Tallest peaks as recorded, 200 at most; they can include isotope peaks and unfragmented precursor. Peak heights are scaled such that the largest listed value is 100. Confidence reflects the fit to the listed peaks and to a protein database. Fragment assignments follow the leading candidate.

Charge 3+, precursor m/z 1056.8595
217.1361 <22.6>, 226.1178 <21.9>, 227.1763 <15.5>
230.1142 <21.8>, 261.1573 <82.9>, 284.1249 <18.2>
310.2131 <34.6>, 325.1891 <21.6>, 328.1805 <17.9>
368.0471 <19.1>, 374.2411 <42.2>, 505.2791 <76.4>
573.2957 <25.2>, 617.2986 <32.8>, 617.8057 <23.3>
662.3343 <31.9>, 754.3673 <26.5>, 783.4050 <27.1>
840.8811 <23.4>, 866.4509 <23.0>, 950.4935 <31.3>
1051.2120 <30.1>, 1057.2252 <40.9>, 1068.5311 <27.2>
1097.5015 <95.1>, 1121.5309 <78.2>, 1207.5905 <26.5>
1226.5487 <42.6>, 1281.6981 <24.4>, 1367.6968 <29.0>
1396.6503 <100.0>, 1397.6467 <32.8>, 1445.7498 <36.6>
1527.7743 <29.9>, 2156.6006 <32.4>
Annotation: 261.1573 = y(2); 374.2411 = y(3); 505.2791 = y(4); 1097.5015 = y(9); 1226.5487 = y(10); 1396.6503 = y(12); 617.2986 = y(5)-NH3; 754.3673 = b(7)-H2O; 227.1763 = internal LL; 230.1142 = internal QT; 310.2131 = internal PVL; 1397.6467 = y(12) isotope
Interpretation: GKEDLQTNSFPVLLTQGLESNDFEMLNK isolated at M+1
Assignment confidence: very weak
Not ruled out: GKEDLQTN[Deamidated]SFPVLLTQGLESNDFEMLNK, very weak; GKEDLQ[Deamidated]TNSFPVLLTQGLESNDFEMLNK, very weak
Precursor neutral mass: 3167.557 Da (M+1 peak)

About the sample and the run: Taxon: Homo sapiens. Conditions of this sample: material: colon mucosa biopsy; clinical group: rheumatoid arthritis, gastrointestinal healthy; method: label-free LC-MS/MS, Q Exactive Plus, positive DDA. Digestion protease: trypsin. MS2 fragmentation method: HCD.